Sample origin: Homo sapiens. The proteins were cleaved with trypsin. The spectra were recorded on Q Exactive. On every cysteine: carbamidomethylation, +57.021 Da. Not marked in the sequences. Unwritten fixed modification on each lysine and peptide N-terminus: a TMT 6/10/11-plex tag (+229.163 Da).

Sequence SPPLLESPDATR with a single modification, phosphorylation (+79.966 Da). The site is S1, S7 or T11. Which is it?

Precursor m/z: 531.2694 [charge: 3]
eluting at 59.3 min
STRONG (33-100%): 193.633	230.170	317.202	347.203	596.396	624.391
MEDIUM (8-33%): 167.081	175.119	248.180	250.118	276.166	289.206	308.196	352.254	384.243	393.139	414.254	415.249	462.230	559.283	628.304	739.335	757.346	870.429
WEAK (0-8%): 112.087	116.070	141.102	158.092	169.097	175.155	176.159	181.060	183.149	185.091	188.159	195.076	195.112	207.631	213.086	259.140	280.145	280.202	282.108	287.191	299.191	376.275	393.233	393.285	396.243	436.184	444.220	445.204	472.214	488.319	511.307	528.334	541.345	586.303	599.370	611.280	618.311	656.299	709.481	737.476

site: S7 | peptide: SPPLLES[Phospho]PDATR. When tested against y3 at 347.203, y4 at 462.230 and y5 at 559.283, the placement at S7 holds and the placement at T11 does not. It is S7, and not S1, that fits b1 at 317.202, b2 at 414.254 and b4 at 624.391.

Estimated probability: 99%
Ion assignments: 175.119 = y1, 276.166 = y2, 347.203 = y3, 462.230 = y4, 559.283 = y5, 280.145 = y5++, 317.202 = b1, 414.254 = b2, 511.307 = b3, 624.391 = b4, 737.476 = b5, 158.092 = y1-NH3, 259.140 = y2-NH3, 444.220 = y4-H2O, 445.204 = y4-NH3, 628.304 = y6-H3PO4, 757.346 = y7-H3PO4, 870.429 = y8-H3PO4, 396.243 = b2-H2O, 289.206 = a1, 596.396 = a4, 709.481 = a5, 185.091 = internal-PD-CO, 195.112 = internal-PP, 213.086 = internal-PD, 308.196 = internal-PPL, 112.087 = imm R-NH3, 230.170 = whole tag